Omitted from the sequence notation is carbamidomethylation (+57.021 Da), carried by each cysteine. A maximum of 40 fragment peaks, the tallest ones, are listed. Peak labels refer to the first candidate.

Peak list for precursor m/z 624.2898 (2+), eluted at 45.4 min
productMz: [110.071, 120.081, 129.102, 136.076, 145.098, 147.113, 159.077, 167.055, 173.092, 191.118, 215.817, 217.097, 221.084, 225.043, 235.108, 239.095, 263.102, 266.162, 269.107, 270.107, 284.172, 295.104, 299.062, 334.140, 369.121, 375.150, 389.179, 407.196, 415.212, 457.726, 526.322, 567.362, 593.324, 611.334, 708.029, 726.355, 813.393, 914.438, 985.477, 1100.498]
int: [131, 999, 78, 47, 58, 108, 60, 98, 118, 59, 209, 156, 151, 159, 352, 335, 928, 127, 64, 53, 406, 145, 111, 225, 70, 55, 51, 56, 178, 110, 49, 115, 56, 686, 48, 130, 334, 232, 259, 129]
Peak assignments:
* 110.071 = imm. H
* 120.081 = imm. F
* 129.102 = y1-H2O
* 145.098 = internal-AT-CO
* 147.113 = y1
* 173.092 = internal-AT
* 235.108 = a2
* 263.102 = b2
* 266.162 = y2-H2O
* 269.107 = internal-MH
* 284.172 = y2
* 334.140 = b3
* 375.150 = internal-DATS
* 407.196 = y7 2+
* 415.212 = y3
* 457.726 = y8 2+
* 611.334 = y5
* 726.355 = y6
* 813.393 = y7
* 914.438 = y8
* 985.477 = y9
* 1100.498 = y10
Candidate peptides:
#1 FDATSDPVMHK	almost certain, 99%
Elemental formula: C54H82N14O18S; Mass error: -0.1 ppm; Intensity explained: 75%; Cleavages seen: 9 of 10; Source protein: 26S proteasome regulatory subunit RPN1 (RPN1, P38764); Location: 298-308; Measured neutral mass: 1246.565 Da; Order taken from the database: P7-V8

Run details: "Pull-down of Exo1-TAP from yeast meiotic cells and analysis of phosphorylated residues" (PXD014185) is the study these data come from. Organism of origin: Saccharomyces cerevisiae. Study of how the Cdc5 kinase phosphorylates the nuclease Exo1 during meiotic recombination in budding yeast. TAP-tagged Exo1 was pulled down from synchronous ndt80-deleted meiotic cells after induction of CDC5, and the gel band was analysed to map phosphorylated residues. Proteins were proteolysed with trypsin. Recorded with HCD fragmentation (instrument: Q Exactive HF-X).